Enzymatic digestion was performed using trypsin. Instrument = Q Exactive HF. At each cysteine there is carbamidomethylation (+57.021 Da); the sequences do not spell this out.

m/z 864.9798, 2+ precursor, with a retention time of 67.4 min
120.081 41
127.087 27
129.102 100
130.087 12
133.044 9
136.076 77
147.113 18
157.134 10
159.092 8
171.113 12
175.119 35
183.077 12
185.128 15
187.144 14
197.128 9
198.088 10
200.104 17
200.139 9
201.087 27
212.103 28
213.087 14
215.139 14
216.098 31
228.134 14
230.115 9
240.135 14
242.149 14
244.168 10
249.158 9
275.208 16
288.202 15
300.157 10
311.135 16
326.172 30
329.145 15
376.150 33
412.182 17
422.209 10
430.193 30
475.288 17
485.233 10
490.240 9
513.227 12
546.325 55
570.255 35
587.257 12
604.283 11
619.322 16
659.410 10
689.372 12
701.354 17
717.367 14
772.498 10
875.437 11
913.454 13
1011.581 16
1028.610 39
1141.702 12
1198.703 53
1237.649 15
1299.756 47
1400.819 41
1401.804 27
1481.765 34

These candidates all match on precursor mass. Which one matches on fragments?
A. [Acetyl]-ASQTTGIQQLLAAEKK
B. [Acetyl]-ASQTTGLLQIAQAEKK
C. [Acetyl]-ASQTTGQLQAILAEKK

Answer: A ([Acetyl]-ASQTTGIQQLLAAEKK). Matched fragment ions of the b and y series: 14 for A, 12 for B and 11 for C.

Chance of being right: 0.99
Peak annotations:
129.102  y1-18
130.087  y1-17
147.113  y1
183.077  b2-18
201.087  b2
275.208  y2
311.135  b3-18
329.145  b3
412.182  b4-18
430.193  b4
475.288  y4
513.227  b5-18
546.325  y5
570.255  b6-18
659.410  y6
701.354  b7
772.498  y7
1011.581  y9-17
1028.610  y9
1141.702  y10
1237.649  b12-17
1299.756  y12
1400.819  y13